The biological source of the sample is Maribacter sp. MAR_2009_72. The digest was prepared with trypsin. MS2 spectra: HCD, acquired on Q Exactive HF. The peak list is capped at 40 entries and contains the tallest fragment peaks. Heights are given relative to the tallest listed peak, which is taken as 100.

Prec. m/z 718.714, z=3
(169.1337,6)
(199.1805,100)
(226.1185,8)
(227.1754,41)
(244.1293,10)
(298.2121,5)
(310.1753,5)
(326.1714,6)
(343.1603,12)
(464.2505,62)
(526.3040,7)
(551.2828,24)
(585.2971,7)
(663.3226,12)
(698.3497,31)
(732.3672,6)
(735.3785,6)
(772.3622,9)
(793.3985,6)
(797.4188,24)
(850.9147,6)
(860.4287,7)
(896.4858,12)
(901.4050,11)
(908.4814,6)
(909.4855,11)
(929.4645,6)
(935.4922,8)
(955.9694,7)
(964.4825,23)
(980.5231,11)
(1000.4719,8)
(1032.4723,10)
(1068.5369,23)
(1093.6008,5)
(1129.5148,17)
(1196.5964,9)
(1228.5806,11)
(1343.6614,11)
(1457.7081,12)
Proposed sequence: IIAGVDKNFQGDVVFSPGYK (confident)
PTMs: none; Molecular formula: C100H152N24O29; Backbone bonds with an ion: 14 of 19; Neutral mass: 2153.120 Da; Stretches of unproven order: G4-V5, G11-D12, P17-G18, Y19-K20
Identified fragments:
310.1753  y(2)+
464.2505  y(4)+
551.2828  y(5)+
698.3497  y(6)+
797.4188  y(7)+
896.4858  y(8)+
1068.5369  y(10)+
1196.5964  y(11)+
1343.6614  y(12)+
1457.7081  y(13)+
793.3985  y(14)++
850.9147  y(15)++
964.4825  y(18)++
227.1754  b(2)+
298.2121  b(3)+
955.9694  y(18)-NH3++
199.1805  a(2)+
244.1293  internal DK
343.1603  internal AGVD